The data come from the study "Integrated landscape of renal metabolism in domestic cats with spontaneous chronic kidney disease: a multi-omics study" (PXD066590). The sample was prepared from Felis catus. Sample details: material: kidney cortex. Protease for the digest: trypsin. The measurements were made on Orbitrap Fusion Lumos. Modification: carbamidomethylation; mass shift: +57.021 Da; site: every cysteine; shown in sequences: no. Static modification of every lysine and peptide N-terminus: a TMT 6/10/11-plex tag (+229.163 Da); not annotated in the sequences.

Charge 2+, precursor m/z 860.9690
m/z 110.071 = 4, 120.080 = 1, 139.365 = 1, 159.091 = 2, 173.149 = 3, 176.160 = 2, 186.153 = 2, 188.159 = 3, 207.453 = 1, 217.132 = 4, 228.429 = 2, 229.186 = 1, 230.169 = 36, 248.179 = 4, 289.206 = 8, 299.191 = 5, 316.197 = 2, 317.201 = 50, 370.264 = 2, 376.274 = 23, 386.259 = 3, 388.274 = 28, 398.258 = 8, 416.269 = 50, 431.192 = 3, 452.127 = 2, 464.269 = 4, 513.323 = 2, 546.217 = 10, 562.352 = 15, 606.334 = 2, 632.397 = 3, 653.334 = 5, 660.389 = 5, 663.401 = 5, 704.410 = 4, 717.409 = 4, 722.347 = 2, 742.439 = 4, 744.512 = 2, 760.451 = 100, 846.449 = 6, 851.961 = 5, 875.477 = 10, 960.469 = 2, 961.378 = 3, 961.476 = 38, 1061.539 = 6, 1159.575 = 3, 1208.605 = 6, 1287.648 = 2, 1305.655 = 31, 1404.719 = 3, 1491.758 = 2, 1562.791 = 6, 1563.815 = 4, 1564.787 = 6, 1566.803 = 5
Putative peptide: SVPFGEDPTWK (prob. 99%)
Mods: only the fixed ones
Chemical formula: C75[13C]8H123N15[15N]2O22
Calculated monoisotopic mass: 1719.9238 Da
Precursor mass error: -0.2 ppm
Backbone bonds with an ion: 10 of 10
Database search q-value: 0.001
From protein: Aminopeptidase N (ANPEP, P79171)
Residues: 254-264
Observed mass: 1719.923 Da
Cleavage: one end was not made by the enzyme
Order taken from the database: none
Explained peaks:
- 376.274: y1
- 562.352: y2
- 663.401: y3
- 760.451: y4
- 875.477: y5
- 1061.539: y7
- 1208.605: y8
- 1305.655: y9
- 653.334: y9++
- 1404.719: y10
- 317.201: b1
- 416.269: b2
- 513.323: b3
- 660.389: b4
- 717.409: b5
- 846.449: b6
- 961.476: b7
- 1159.575: b9
- 742.439: y4-H2O
- 1287.648: y9-H2O
- 398.258: b2-H2O
- 289.206: a1
- 388.274: a2
- 632.397: a4
- 851.961: precursor-H2O++
- 431.192: int(PFGE)
- 546.217: int(PFGED)
- 120.080: immonium F
- 159.091: immonium W
- 230.169: tag ion